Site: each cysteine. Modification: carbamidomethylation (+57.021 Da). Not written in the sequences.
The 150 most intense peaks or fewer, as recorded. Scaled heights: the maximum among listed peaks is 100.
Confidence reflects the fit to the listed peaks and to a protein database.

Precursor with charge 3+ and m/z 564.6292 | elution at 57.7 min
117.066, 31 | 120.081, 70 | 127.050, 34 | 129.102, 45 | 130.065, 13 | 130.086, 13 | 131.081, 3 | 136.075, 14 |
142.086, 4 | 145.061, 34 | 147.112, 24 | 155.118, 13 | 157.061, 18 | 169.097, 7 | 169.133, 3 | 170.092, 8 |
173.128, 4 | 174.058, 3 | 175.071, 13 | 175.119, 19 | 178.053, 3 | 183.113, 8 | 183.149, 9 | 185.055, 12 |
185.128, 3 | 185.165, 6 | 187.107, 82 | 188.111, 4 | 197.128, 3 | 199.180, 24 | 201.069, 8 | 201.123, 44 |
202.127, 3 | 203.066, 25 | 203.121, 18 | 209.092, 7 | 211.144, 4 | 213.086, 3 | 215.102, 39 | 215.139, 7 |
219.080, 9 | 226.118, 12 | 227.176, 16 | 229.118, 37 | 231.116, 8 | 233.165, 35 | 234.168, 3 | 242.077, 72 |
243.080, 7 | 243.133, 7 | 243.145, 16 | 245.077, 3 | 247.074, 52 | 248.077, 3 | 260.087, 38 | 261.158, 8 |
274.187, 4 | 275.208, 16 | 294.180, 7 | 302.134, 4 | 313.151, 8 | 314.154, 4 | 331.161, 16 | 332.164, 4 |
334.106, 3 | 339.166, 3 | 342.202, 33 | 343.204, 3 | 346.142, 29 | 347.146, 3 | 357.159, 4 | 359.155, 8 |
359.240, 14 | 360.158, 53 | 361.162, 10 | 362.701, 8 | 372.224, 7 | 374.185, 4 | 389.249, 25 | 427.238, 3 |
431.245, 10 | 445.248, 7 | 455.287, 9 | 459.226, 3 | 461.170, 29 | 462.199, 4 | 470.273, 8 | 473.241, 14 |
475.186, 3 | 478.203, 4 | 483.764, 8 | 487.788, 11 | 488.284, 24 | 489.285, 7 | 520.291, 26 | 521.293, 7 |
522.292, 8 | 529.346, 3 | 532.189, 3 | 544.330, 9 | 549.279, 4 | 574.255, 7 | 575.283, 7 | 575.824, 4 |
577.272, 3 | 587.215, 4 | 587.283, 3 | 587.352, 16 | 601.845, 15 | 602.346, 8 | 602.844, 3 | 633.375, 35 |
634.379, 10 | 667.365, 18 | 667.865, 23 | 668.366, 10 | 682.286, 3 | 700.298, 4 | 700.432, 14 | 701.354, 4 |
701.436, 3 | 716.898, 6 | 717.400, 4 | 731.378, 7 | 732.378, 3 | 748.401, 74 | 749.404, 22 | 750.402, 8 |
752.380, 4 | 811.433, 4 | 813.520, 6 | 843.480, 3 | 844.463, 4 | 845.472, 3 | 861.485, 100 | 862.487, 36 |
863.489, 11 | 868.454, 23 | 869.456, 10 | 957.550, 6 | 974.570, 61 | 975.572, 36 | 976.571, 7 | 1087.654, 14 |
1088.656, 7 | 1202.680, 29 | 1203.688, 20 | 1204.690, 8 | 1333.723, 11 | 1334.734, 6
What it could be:
1) GSDVMDILLDLMNKK (0.99)
PTMs: none
Explained intensity: 56%
Backbone bonds with an ion: 13 of 14
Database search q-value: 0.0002
Protein's organism: Methanothermobacter thermautotrophicus
Ions assigned: 147.112: y1, 275.208: y2, 389.249: y3, 520.291: y4, 633.375: y5, 748.401: y6, 861.485: y7, 431.245: y7 2+, 974.570: y8, 487.788: y8 2+, 1087.654: y9, 544.330: y9 2+, 1202.680: y10, 601.845: y10 2+, 1333.723: y11, 667.365: y11 2+, 716.898: y12 2+, 145.061: b2, 260.087: b3, 359.155: b4, 129.102: y1-H2O, 130.086: y1-NH3, 372.224: y3-NH3, 731.378: y6-NH3, 843.480: y7-H2O, 844.463: y7-NH3, 957.550: y8-NH3, 127.050: b2-H2O, 242.077: b3-H2O, 587.215: b6-H2O, 700.298: b7-H2O, 117.066: a2, 331.161: a4, 302.134: int(SDV), 342.202: int(DIL), 346.142: int(DVM), 360.158: int(MDI), 374.185: int(MNK), 455.287: int(DILL), 459.226: int(VMDI), 461.170: int(DVMD), 473.241: int(MDIL), 243.080: b3-H2O iso1, 332.164: a4 iso1, 343.204: int(DIL) iso1, 347.146: int(DVM) iso1, 361.162: int(MDI) iso1, 521.293: y4 iso1, 602.346: y10 2+ iso1, 602.844: y10 2+ iso2, 634.379: y5 iso1, 667.865: y11 2+ iso1, 668.366: y11 2+ iso2, 717.400: y12 2+ iso1, 732.378: y6-NH3 iso1, 749.404: y6 iso1, 750.402: y6 iso2, 845.472: y7-NH3 iso1, 862.487: y7 iso1, 863.489: y7 iso2, 975.572: y8 iso1, 976.571: y8 iso2, 1088.656: y9 iso1, 1203.688: y10 iso1, 1204.690: y10 iso2, 1334.734: y11 iso1

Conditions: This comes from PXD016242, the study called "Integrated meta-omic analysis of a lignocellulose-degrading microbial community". Sample details: organism: SEM1b microbial consortium (Ruminiclostridium thermocellum, Coprothermobacter proteolyticus, Methanothermobacter thermautotrophicus and others); material: cells from culture; medium: spruce cellulose medium; time: 13 h. Digestion enzyme: trypsin. Instrument used: Q Exactive. Fragmentation used: HCD.